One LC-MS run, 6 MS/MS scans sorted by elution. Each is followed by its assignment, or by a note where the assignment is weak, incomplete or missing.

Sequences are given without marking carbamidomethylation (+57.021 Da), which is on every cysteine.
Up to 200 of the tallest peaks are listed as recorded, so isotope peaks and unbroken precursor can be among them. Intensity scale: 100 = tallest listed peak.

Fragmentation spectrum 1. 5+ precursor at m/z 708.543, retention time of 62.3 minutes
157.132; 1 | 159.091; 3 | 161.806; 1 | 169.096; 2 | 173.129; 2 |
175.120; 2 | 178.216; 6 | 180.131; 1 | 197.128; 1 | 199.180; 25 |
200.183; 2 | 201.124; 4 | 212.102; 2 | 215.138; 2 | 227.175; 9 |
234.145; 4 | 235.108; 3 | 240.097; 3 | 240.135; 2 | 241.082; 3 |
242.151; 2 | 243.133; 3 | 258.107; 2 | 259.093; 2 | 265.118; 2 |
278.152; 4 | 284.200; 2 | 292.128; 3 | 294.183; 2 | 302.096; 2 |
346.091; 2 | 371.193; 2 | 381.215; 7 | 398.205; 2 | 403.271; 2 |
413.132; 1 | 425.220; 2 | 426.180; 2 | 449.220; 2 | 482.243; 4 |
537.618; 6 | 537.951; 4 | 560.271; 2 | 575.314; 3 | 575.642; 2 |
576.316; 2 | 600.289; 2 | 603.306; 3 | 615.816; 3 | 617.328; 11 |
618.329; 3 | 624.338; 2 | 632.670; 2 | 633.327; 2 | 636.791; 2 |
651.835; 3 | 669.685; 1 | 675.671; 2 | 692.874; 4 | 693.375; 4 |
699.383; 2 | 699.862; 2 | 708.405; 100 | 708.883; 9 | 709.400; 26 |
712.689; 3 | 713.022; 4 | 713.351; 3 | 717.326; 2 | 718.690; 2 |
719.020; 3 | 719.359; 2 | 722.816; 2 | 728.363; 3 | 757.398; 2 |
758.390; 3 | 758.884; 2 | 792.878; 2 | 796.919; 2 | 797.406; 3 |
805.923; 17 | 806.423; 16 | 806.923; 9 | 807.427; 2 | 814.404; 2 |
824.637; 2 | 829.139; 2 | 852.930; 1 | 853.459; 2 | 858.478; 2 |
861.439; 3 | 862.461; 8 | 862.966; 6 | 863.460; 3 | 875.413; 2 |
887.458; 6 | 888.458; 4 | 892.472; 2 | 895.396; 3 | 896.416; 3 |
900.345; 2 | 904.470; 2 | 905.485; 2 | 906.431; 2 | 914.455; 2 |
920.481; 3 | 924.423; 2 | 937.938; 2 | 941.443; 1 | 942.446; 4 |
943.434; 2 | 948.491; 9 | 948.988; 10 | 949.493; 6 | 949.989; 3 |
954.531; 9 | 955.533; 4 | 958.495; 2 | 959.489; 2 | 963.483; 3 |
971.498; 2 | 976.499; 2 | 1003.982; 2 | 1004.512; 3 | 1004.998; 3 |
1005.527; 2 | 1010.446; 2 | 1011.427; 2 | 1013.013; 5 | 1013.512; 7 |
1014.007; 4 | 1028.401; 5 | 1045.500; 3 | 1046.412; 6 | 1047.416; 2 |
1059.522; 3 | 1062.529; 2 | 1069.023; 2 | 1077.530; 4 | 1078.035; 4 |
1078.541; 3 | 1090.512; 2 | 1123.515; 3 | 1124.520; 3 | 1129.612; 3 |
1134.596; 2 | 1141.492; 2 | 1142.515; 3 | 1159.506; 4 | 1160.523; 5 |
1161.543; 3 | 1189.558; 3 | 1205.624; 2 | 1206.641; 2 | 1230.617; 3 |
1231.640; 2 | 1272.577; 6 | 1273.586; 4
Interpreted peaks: 234.145 = y2 +SK, 381.215 = y3 +F, 963.483 = y9, 482.243 = y9^2+, 624.338 = y11^2+ +KR, 692.874 = y12^2+ +H, 757.398 = y13^2+ +E, 805.923 = y14^2+ +P, 537.618 = y14^3+, 862.461 = y15^2+ +L, 575.314 = y15^3+, 948.491 = y17^2+ +GD, 632.670 = y17^3+, 1013.013 = y18^2+ +E, 675.671 = y18^3+, 1077.530 = y19^2+ +E, 718.690 = y19^3+, 227.175 = b2 +LL, 1272.577 = b10, 636.791 = b10^2+, 796.919 = y14-18^2+, 797.406 = y14-17^2+, 853.459 = y15-18^2+, 1004.512 = y18-17^2+, 1069.023 = y19-17^2+, 199.180 = a2, 169.096 = internal AP, 197.128 = internal PV, 235.108 = internal FS, 240.097 = internal EQ-18, 241.082 = internal EE-18, 243.133 = internal LE, 258.107 = internal EQ, 259.093 = internal EE, 346.091 = internal DDD, 371.193 = internal LEQ, 159.091 = immonium W, 200.183 = a2 M+1, 537.951 = y14^3+ M+1, 693.375 = y12^2+ M+1, 719.020 = y19^3+ M+1, 719.359 = y19^3+ M+2, 806.423 = y14^2+ M+1, 806.923 = y14^2+ M+2, 807.427 = y14^2+ M+3, 862.966 = y15^2+ M+1, 948.988 = y17^2+ M+1, 949.493 = y17^2+ M+2, 949.989 = y17^2+ M+3, 1013.512 = y18^2+ M+1, 1014.007 = y18^2+ M+2, 1078.035 = y19^2+ M+1, 1078.541 = y19^2+ M+2, 1273.586 = b10 M+1
First choice: LLEQWEKDDDIEEGDLPEHKRP[Oxidation]SAPVDFSK [0.20]; LLEQWEKDDDIEEGDLPEHKRPSAP[Oxidation]VDFSK [0.20]
Observed mass: 3537.679 Da

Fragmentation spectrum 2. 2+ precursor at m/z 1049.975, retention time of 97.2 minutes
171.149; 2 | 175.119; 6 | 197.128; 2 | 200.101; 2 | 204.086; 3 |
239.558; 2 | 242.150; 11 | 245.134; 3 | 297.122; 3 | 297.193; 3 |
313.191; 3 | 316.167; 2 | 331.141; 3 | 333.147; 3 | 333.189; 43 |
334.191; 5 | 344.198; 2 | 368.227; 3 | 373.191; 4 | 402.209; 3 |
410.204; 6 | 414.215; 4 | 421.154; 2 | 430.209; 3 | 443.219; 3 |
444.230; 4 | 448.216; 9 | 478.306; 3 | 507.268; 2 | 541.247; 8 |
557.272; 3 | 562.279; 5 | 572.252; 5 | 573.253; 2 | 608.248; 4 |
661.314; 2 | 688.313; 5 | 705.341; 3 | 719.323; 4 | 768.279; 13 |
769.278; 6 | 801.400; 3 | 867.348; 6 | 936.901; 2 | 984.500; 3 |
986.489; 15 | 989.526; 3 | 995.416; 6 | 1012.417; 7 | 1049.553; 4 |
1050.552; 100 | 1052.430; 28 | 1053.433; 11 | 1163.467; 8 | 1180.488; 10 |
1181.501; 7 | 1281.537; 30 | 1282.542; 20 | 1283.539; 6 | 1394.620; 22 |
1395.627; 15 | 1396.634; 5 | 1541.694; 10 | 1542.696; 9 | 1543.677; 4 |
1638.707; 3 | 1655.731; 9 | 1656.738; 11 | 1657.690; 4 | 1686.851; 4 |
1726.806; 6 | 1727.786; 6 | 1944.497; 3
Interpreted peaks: 175.119 = y1 +R, 333.189 = y3 +GT, 448.216 = y4 +N[Deamidated], 608.248 = y5 +C, 768.279 = y6 +C, 867.348 = y7 +V, 995.416 = y8 +Q, 1052.430 = y9 +G, 1180.488 = y10 +Q, 1281.537 = y11 +T, 1394.620 = y12 +L, 1541.694 = y13 +F, 1655.731 = y14 +N, 242.150 = b3 +GAL, 373.191 = b4 +M, 444.230 = b5 +A, 705.341 = b7 +NF, 430.209 = y4-18, 1163.467 = y10-17, 1638.707 = y14-17, 541.247 = b6-17, 688.313 = b7-17, 801.400 = b8-17, 245.134 = internal LM, 334.191 = y3 M+1, 769.278 = y6 M+1, 1053.433 = y9 M+1, 1181.501 = y10 M+1, 1282.542 = y11 M+1, 1283.539 = y11 M+2, 1395.627 = y12 M+1, 1396.634 = y12 M+2, 1542.696 = y13 M+1, 1656.738 = y14 M+1
First choice: GALMANFLTQGQVCCN[Deamidated]GTR [0.99]
Observed mass: 2097.935 Da

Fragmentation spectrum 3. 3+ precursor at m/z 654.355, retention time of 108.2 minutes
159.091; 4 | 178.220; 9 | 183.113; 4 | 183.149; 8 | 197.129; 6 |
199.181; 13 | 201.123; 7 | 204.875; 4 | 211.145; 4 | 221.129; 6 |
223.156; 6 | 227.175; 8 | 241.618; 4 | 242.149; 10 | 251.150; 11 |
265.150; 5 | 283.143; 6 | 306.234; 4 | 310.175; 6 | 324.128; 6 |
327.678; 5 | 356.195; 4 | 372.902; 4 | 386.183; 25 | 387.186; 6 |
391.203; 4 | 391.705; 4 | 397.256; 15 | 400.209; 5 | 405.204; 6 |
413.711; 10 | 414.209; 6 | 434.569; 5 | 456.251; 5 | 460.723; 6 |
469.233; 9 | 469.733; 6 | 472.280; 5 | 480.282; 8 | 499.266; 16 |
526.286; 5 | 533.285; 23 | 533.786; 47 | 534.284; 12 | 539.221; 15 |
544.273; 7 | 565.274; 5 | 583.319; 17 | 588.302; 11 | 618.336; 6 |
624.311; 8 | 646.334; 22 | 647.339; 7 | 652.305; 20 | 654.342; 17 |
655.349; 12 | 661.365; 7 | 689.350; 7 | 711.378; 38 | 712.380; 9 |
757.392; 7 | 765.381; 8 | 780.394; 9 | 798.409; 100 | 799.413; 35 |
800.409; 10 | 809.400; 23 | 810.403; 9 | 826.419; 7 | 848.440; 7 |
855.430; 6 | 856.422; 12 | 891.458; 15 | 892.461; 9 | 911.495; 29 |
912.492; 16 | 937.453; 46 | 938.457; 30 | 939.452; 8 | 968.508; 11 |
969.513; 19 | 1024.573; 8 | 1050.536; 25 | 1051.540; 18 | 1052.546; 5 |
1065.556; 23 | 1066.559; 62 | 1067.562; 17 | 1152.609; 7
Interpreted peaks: -
First choice: no peptide assigned
Observed mass: 1960.043 Da

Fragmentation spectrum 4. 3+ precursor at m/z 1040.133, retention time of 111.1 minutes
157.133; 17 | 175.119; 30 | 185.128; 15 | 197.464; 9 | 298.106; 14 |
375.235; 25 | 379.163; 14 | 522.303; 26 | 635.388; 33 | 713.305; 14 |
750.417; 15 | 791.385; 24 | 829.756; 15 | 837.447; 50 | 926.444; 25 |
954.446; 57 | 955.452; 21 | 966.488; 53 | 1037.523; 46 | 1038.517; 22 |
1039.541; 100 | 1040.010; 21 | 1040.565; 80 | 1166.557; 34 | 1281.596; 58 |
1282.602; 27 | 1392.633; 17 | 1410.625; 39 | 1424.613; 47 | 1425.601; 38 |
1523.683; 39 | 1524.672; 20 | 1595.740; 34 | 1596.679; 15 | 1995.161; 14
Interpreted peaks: 175.119 = y1 +R, 375.235 = y3 +SI, 522.303 = y4 +F, 635.388 = y5 +I, 750.417 = y6 +D, 837.447 = y7 +S, 966.488 = y8 +E, 1037.523 = y9 +A, 1166.557 = y10 +E, 1281.596 = y11 +D, 1410.625 = y12 +E, 185.128 = b2 +AL, 791.385 = b7, 954.446 = b8 +Y, 1424.613 = b12, 1523.683 = b13 +V, 1392.633 = y12-18, 157.133 = a2, 955.452 = b8 M+1, 1282.602 = y11 M+1
First choice: ALVLD[Dehydrated]CHYPEDEVGQEDEAESDIFSIR [0.85]
Observed mass: 3117.377 Da

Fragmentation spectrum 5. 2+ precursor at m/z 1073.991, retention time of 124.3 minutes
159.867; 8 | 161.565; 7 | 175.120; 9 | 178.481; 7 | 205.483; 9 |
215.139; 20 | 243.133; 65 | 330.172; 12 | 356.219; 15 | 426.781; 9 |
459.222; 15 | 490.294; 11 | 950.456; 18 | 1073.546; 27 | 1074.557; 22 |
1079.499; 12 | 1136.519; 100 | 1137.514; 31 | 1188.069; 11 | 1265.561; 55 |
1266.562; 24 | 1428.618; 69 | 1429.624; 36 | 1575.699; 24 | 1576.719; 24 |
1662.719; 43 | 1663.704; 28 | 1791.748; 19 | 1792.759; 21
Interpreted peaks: 175.120 = y1 +R, 490.294 = y4 +TLT, 950.456 = y8, 1079.499 = y9 +E, 1136.519 = y10 +G, 1265.561 = y11 +E, 1428.618 = y12 +Y, 1575.699 = y13 +F, 1662.719 = y14 +S, 1791.748 = y15 +E, 243.133 = b2 +IE, 356.219 = b3 +I, 215.139 = a2, 1137.514 = y10 M+1, 1266.562 = y11 M+1, 1429.624 = y12 M+1, 1792.759 = y15 M+1
First choice: IEIESFYEGED[Dehydrated]FSETLTR [0.60]; IEIESFYEGEDFS[Dehydrated]ETLTR [0.15]; IEIESFYEGEDFSE[Dehydrated]TLTR [0.05]
Observed mass: 2145.967 Da

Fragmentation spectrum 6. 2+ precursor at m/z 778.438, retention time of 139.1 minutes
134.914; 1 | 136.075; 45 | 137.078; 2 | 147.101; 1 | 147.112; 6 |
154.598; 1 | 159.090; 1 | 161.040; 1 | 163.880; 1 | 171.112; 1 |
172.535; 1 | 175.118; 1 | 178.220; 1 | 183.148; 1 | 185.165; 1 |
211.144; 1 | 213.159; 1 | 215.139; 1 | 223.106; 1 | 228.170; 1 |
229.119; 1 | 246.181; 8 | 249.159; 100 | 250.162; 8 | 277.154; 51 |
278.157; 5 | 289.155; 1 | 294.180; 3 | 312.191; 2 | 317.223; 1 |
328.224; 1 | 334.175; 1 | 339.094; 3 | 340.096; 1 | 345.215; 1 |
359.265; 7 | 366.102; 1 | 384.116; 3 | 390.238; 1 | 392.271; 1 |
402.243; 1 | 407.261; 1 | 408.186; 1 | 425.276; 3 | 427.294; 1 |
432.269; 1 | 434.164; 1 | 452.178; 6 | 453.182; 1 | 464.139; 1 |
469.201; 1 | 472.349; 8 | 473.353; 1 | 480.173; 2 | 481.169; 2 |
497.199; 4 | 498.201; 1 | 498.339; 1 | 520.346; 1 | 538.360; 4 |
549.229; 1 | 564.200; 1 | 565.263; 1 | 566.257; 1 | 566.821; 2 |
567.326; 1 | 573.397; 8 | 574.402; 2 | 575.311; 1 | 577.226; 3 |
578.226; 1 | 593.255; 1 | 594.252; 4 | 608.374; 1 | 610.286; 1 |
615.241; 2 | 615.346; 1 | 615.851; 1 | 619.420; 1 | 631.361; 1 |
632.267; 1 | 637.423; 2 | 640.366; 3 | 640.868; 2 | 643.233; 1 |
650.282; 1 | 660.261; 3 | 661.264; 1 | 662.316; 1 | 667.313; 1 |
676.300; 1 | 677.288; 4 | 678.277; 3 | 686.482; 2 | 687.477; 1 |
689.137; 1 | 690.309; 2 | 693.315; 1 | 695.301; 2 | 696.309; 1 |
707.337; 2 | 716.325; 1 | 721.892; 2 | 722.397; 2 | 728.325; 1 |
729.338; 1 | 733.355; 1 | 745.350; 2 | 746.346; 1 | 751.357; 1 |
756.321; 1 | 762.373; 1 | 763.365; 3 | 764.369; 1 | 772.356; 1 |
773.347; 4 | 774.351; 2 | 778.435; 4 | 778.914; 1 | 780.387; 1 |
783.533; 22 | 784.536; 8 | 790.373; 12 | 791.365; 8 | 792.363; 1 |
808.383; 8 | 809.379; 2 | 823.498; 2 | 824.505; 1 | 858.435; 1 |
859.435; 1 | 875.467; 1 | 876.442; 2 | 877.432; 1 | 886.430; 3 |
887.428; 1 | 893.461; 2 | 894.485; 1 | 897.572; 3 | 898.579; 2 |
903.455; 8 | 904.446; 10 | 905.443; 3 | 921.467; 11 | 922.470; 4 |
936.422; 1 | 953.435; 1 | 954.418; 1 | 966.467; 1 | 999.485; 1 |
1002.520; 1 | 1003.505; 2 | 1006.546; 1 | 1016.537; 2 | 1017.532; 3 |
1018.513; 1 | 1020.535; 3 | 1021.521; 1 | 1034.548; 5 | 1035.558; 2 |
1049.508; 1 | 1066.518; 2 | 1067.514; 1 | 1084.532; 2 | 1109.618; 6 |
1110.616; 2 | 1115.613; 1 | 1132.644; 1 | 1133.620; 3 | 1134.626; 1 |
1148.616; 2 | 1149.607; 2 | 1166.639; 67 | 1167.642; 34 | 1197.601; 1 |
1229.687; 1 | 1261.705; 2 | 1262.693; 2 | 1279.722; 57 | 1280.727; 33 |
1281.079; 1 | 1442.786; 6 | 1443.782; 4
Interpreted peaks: 147.112 = y1 +K, 246.181 = y2 +V, 359.265 = y3 +I, 472.349 = y4 +L, 573.397 = y5 +T, 686.482 = y6 +L, 783.533 = y7 +P, 392.271 = y7^2+, 897.572 = y8 +N, 1109.618 = y10 +D[Dehydrated]D, 1166.639 = y11 +G, 1279.722 = y12 +I, 640.366 = y12^2+, 1442.786 = y13 +Y, 721.892 = y13^2+, 277.154 = b2 +IY, 390.238 = b3 +I, 773.347 = b7, 1084.532 = b10 +PLT, 228.170 = y2-18, 575.311 = y11-17^2+, 1261.705 = y12-18, 631.361 = y12-18^2+, 756.321 = b7-17, 1066.518 = b10-18, 249.159 = a2, 745.350 = a7, 778.435 = precursor^2+, 171.112 = internal IG, 183.148 = internal PL-28, 185.165 = internal IV-28, 211.144 = internal PL, 213.159 = internal IV, 215.139 = internal LT, 294.180 = internal PLT-18, 312.191 = internal PLT, 328.224 = internal LTL, 334.175 = internal YIG, 384.116 = internal GD[Dehydrated]DN, 425.276 = internal PLTL, 427.294 = internal TLIV, 538.360 = internal PLTLI, 637.423 = internal PLTLIV, 136.075 = immonium Y, 137.078 = immonium Y M+1, 250.162 = a2 M+1, 278.157 = b2 M+1, 473.353 = y4 M+1, 574.402 = y5 M+1, 640.868 = y12^2+ M+1, 722.397 = y13^2+ M+1, 746.346 = a7 M+1, 774.351 = b7 M+1, 784.536 = y7 M+1, 898.579 = y8 M+1, 1067.514 = b10-18 M+1, 1110.616 = y10 M+1, 1167.642 = y11 M+1, 1280.727 = y12 M+1, 1443.782 = y13 M+1
First choice: IYIGD[Dehydrated]DNPLTLIVK [0.45]; IYIGDD[Dehydrated]NPLTLIVK [0.45]
Observed mass: 1554.861 Da

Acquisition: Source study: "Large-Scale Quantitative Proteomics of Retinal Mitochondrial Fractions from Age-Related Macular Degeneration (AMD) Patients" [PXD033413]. Sample organism: Homo sapiens. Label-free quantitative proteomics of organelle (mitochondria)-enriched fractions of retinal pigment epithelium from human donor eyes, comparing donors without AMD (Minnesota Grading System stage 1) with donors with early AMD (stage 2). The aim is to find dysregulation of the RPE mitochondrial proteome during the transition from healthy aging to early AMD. Experimental condition: material: retinal pigment epithelium, organelle-enriched fraction; clinical group: early AMD (Minnesota Grading System stage 2). The protease here was trypsin. Recorded on Orbitrap Fusion Lumos.